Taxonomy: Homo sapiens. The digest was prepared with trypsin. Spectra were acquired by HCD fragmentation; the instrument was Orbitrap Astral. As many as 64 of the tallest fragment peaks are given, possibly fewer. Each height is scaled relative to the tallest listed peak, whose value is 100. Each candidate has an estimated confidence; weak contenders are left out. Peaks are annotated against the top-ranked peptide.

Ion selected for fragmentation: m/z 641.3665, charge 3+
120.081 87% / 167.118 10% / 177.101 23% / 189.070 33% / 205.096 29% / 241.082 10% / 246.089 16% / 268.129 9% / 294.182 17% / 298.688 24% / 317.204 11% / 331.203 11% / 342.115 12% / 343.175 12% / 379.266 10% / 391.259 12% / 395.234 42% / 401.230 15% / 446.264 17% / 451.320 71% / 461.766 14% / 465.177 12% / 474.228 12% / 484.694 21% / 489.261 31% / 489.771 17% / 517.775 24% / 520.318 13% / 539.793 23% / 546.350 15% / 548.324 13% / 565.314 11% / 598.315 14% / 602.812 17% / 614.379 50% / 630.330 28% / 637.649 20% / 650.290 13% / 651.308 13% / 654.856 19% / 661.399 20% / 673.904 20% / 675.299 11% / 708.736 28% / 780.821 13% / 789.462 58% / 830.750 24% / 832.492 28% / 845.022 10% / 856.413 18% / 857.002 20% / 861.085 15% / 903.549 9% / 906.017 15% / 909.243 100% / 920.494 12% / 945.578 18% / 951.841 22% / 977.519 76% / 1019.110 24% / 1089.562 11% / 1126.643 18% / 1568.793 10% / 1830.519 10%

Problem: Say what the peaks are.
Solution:
mz,ion
451.32,y1
614.38,y2
945.58,y5
548.32,b2
661.40,b3
789.46,b5
920.49,b6
977.52,b7
520.32,a2
246.09,int(GMG)
120.08,imm F

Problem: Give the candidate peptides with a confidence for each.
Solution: (tmtpro)-GWLAGMGFALYK(tmtpro)
Probability: 0.99

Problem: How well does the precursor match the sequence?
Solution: The deviation from the calculated m/z of 641.3666 is -0.2 ppm.